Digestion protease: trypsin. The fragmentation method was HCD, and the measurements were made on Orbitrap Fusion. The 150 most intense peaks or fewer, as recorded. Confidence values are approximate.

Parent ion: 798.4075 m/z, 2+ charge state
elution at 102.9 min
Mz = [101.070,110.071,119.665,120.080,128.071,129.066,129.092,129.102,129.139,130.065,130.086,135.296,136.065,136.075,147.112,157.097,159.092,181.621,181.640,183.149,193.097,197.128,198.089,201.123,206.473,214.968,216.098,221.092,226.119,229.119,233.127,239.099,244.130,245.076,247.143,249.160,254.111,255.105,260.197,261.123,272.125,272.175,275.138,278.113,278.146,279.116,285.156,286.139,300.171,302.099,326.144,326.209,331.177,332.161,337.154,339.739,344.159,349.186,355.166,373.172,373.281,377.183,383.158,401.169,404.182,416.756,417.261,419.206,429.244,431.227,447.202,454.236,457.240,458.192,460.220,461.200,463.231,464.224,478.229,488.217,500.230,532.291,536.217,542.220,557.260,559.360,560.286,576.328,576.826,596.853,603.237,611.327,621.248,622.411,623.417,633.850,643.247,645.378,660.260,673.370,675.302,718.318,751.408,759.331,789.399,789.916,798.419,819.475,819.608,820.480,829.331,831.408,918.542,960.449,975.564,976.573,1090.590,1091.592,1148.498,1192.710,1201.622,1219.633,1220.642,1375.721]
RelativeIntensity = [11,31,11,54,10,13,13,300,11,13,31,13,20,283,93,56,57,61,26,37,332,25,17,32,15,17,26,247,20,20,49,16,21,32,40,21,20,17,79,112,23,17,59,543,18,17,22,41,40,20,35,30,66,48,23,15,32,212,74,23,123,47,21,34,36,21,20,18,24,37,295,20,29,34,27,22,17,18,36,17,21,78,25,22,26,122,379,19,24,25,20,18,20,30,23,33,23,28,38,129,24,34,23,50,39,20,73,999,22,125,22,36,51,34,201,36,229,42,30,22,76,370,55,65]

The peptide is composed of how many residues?
14 amino acid residues.

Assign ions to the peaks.
147.112: y1
260.197: y2
373.281: y3
559.360: y4
819.475: y6
918.542: y7
975.564: y8
1090.590: y9
1219.633: y10
1375.721: y12
221.092: b2
278.113: b3
377.183: b4
621.248: b6
129.102: y1-H2O
130.086: y1-NH3
1201.622: y10-H2O
488.217: b5-H2O
603.237: b6-H2O
660.260: b7-H2O
759.331: b8-H2O
193.097: a2
349.186: a4
789.399: p-H2O++
157.097: internal-GV
197.128: internal-VP
201.123: internal-VE-CO
229.119: internal-VE
233.127: internal-PY-CO
245.076: internal-ED
261.123: internal-PY
272.125: internal-DGV
272.175: internal-WL-CO
286.139: internal-GVE
300.171: internal-WL
302.099: internal-EDG
401.169: internal-GVED
447.202: internal-PYW
463.231: internal-YWL
560.286: internal-PYWL
673.370: internal-PYWLI
136.075: Imm-Y
159.092: Imm-W
279.116: b3 isotope
820.480: y6 isotope
976.573: y8 isotope
1091.592: y9 isotope
1220.642: y10 isotope

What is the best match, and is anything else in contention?
GYGVEDGVPYWLIK 99%

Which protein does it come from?
Thiol protease aleurain (ALEU, Q8H166), residues 311 to 324; the same sequence is also encoded elsewhere (other genes: 2).

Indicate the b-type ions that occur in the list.
b2, b3, b4 and b6.

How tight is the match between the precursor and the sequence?
Theory gives m/z 798.4088; the error is then -1.7 ppm.